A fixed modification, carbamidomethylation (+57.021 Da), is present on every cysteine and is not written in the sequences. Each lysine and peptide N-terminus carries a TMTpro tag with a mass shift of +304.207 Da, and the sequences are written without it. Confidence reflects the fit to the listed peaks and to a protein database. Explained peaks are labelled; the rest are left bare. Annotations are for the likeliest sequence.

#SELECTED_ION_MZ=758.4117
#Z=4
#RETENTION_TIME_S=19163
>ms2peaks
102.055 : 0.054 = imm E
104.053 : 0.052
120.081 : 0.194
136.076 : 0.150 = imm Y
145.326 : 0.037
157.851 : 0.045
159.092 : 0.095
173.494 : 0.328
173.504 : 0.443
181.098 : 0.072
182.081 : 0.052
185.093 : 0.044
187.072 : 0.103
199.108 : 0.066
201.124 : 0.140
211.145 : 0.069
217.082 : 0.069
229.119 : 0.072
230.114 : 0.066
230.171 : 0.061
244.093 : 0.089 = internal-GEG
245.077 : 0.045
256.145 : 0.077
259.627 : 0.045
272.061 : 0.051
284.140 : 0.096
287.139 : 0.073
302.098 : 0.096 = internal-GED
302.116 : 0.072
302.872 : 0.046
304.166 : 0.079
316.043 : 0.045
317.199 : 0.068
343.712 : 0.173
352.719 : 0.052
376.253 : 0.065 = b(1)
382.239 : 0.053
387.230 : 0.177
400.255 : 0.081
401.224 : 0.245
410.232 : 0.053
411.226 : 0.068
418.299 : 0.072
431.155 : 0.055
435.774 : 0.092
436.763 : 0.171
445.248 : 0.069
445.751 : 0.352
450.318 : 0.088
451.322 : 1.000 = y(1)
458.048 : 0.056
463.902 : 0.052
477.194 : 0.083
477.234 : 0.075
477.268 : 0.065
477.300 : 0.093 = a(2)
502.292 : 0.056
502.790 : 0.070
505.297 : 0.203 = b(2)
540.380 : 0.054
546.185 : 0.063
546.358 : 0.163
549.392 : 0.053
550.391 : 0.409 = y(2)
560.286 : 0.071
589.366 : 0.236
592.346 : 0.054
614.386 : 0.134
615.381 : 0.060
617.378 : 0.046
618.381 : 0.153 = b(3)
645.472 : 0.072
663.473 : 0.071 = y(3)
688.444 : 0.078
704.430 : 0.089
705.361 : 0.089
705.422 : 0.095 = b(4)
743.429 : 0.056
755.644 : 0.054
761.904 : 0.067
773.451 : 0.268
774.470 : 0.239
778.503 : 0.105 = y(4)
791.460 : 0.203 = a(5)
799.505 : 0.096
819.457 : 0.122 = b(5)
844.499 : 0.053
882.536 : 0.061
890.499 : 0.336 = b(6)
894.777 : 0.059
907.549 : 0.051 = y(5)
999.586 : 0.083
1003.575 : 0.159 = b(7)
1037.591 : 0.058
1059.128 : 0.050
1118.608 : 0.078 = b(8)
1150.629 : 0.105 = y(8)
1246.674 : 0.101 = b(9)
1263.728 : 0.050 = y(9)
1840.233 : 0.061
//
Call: AEISNAIDQYVTGTIGEGEDLVK
Conf.: 99%
Modified residues: only the fixed ones
Formula: C120[13C]14H218N28[15N]4O46
Calculated monoisotopic mass: 3029.6054 Da
Error: +4.1 ppm
Bonds covered: 16 of 22
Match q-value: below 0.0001
Protein: Bifunctional purine biosynthesis protein ATIC (Atic, Q9CWJ9)
Location: 485-507
Organism: Mus musculus
Residues whose order the peaks leave open: Y10-T14, G16-G18

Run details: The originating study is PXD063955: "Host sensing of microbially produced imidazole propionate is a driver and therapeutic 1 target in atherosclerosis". Origin (species): Mus musculus. Protease for the digest: trypsin. Fragmentation by HCD; spectra measured on Orbitrap Fusion.